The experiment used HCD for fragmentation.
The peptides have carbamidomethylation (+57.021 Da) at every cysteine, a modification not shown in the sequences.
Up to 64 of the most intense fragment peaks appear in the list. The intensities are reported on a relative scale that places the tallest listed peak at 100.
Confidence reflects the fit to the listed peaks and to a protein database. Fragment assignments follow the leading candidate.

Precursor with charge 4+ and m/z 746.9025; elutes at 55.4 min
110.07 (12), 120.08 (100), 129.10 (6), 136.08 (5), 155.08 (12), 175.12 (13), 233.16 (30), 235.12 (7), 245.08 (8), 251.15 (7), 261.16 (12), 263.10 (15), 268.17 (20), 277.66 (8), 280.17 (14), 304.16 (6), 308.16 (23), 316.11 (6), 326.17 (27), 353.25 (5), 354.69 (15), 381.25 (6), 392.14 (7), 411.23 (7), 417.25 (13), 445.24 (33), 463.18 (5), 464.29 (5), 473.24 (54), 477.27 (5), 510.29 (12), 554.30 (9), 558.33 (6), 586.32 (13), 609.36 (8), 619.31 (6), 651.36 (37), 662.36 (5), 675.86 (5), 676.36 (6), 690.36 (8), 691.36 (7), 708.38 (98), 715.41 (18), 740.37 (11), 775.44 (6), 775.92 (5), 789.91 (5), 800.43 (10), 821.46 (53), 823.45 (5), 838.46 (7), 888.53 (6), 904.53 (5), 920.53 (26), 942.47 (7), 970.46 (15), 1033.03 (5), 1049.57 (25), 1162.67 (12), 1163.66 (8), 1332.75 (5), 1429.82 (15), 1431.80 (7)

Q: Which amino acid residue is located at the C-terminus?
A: Arginine, symbol R.

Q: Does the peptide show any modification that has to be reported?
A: Yes. Modification entry: cyclisation to pyroglutamate on the N-terminus.

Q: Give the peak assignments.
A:
y1+: 175.12
y2+: 304.16
y3+: 417.25
y4+: 554.30
y4++: 277.66
y5+: 651.36
y6+: 708.38
y6++: 354.69
y7+: 821.46
y7++: 411.23
y8+: 920.53
y9+: 1049.57
y10+: 1162.67
y12+: 1332.75
y13+: 1429.82
y13++: 715.41
y13+++: 477.27
y16++: 904.53
y21+++: 800.43
b3+: 326.17
b4+: 473.24
b5+: 586.32
b18++: 1033.03
y6-H2O+: 690.36
y6-NH3+: 691.36
y14-NH3++: 775.44
b3-H2O+: 308.16
a4+: 445.24
a5+: 558.33
internal PG: 155.08
internal LF-CO: 233.16
internal HP: 235.12
internal DE: 245.08
internal LH: 251.15
internal LF: 261.16
internal FD: 263.10
internal PGL: 268.17
internal DEA: 316.11
internal PGLL: 381.25
internal FDE: 392.14
internal FDEA: 463.18
internal PGLLE: 510.29
internal PGLLEV: 609.36
imm(H): 110.07
imm(F): 120.08

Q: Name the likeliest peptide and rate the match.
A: [-17.0265]-QTLFIFDEAEKLHPGLLEVLGPHLER
ID confidence: 0.99